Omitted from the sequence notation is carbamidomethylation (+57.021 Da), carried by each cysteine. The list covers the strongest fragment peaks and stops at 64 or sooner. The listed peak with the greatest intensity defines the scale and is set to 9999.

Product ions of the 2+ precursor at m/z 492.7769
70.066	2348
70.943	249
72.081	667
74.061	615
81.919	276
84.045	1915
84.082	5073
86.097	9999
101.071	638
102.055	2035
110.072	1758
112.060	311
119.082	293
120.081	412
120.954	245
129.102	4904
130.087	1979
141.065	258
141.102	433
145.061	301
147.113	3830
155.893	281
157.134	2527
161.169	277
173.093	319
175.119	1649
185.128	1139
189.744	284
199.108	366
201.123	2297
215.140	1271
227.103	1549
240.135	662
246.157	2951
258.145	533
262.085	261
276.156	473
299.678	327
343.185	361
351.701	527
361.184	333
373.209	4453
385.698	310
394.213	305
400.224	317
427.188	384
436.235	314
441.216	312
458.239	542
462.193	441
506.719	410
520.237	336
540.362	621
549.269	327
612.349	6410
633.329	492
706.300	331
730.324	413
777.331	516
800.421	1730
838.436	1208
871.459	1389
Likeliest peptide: LAGVRDPEK
Match probability: 0.98
Error: -0.8 ppm
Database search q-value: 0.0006
Source protein: GMP synthase [glutamine-hydrolyzing] (TGGT1_230450, S7WIM0)
Protein's organism: Toxoplasma gondii
Measured neutral mass: 983.539 Da
Order not shown by the fragments: G3-D6
Matched peaks: [(70.066, "imm(P)"), (72.081, "imm(V)"), (84.045, "imm(E-18)"), (84.082, "imm(K-17)"), (86.097, "imm(L/I)"), (102.055, "imm(E)"), (129.102, "y1-18"), (130.087, "y1-17"), (147.113, "y1"), (157.134, "a2"), (185.128, "b2"), (199.108, "int PE-28"), (227.103, "int PE"), (258.145, "y2-18"), (276.156, "y2"), (373.209, "y3"), (436.235, "y8^2+"), (612.349, "b6"), (800.421, "y7"), (838.436, "b8"), (871.459, "y8")]

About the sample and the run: The sample under study is from Toxoplasma gondii GT1. Toxoplasma gondii tachyzoites with the rhoptry kinase RON13 knocked down were compared with parental parasites. RON4 was immunoprecipitated and analysed by mass spectrometry to study the RON complex. The study aims to show how RON13 affects phosphorylation and invasion. Proteolysis was carried out with trypsin. Instrument: Q Exactive Plus.